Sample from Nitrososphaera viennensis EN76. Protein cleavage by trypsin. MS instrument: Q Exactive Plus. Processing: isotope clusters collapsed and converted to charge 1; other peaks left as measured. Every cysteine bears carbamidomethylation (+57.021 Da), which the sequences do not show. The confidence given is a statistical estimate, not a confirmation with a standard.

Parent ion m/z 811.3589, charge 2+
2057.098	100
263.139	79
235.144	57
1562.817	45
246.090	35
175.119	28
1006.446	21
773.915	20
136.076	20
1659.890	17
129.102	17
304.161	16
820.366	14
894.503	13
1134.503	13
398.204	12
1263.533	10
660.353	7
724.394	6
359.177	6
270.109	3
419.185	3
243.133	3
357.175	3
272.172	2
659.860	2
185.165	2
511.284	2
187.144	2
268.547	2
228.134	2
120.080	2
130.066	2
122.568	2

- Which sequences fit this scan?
  MNLEQWCQLDER, probability 0.99

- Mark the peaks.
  {"175.119": "y1", "246.090": "b2", "304.161": "y2", "357.175": "internal-NLE", "359.177": "b3", "419.185": "y3", "820.366": "y6", "1006.446": "y7", "1134.503": "y8", "1263.533": "y9"}

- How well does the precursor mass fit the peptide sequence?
  Calculated m/z 811.3585 implies an error of +0.5 ppm.

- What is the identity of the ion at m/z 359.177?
  That peak, m/z 359.177, is b3: the first 3 residues (MNL), charge 1+.